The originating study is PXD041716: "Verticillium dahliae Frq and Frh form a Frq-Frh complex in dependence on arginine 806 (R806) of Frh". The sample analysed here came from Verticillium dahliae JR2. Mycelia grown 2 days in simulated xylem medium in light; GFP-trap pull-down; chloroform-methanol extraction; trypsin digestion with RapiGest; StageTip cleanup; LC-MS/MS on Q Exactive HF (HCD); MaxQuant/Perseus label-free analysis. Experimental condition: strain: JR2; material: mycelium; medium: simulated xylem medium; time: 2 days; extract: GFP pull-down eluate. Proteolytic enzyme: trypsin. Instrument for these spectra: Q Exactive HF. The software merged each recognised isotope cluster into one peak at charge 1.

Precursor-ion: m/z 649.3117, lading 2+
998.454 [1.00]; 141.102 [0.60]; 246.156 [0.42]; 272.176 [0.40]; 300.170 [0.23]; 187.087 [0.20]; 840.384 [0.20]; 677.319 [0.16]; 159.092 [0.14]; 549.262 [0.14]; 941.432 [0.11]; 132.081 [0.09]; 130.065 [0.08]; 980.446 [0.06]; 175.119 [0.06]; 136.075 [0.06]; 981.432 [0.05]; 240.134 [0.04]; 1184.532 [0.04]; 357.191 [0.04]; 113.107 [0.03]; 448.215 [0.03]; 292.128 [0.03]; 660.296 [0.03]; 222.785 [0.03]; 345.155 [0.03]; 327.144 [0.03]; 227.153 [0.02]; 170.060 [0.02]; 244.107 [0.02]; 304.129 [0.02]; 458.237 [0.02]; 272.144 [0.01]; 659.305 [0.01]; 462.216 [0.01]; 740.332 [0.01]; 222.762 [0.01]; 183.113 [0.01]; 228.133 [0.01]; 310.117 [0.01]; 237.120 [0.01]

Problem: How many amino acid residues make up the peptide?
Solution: Residue count: 11.

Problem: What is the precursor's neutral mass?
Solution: The neutral mass is 1296.609 Da, from (m/z − 1.00728) × 2.

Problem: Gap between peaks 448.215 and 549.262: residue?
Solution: Delta = 101.047; match: threonine (T) (residue mass 101.048).

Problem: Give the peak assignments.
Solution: y1 +R (175.12), y2 +A (246.16), y4 +SD (448.22), y5 +T (549.26), y6 +Q (677.32), y7 +Y (840.38), y8 +T (941.43), y9 +G (998.45), y10 +W (1184.53), b2 +LW (300.17), b3 +G (357.19), b4 +T (458.24), y6-18 (659.31), y6-17 (660.30), y8-18^2 (462.22), y9-18 (980.45), y9-17 (981.43), a2 (272.18), WG internal (244.11), YQ internal (292.13), WGT-18 internal (327.14), WGT internal (345.16), immonium Y (136.08), immonium W (159.09)

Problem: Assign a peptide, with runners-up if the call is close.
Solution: LWGTYQTSDAR
Match confidence: 99%

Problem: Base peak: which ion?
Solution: m/z 998.454 is due to y9, that is, the last 9 residues (GTYQTSDAR), charge 1+.

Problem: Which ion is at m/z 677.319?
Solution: The ion observed at m/z 677.319 is y6. It represents the last 6 residues (QTSDAR), charge 1+.

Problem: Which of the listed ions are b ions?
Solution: b2, b3 and b4.